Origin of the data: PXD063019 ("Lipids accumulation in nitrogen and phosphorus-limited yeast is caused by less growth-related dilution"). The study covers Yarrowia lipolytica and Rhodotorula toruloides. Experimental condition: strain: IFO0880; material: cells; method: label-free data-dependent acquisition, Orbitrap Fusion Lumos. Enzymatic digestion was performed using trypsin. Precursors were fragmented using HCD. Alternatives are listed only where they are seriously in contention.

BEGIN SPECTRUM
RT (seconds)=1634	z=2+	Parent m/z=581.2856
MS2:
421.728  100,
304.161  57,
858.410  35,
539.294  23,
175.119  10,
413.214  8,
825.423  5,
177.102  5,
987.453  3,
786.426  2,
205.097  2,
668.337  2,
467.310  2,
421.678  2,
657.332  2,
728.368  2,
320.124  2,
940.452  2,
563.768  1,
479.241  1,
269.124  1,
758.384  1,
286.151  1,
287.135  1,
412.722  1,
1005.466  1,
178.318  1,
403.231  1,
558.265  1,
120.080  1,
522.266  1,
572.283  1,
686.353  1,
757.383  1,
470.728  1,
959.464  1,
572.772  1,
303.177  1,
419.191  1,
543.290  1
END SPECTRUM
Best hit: GFDPAVRDER (high)
PTMs: none
Formula: C49H76N16O17
Bonds covered: 5 of 9
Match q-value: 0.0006
Order not fixed by the main ion series: G1-F2, P4-R7
Annotation:
120.080 → Imm-F
175.119 → y1
177.102 → a2
205.097 → b2
286.151 → y2-H2O
287.135 → y2-NH3
304.161 → y2
320.124 → b3
412.722 → y7-H2O²⁺
413.214 → y7-NH3²⁺
419.191 → y3
421.728 → y7²⁺
470.728 → y8-NH3²⁺
479.241 → y8²⁺
539.294 → int. PAVRD
558.265 → y4-NH3
572.283 → precursor-H2O²⁺
572.772 → precursor-NH3²⁺
657.332 → y5-NH3
668.337 → int. PAVRDE
728.368 → y6-NH3
825.423 → y7-NH3
858.410 → b8
940.452 → y8-NH3
959.464 → a9
987.453 → b9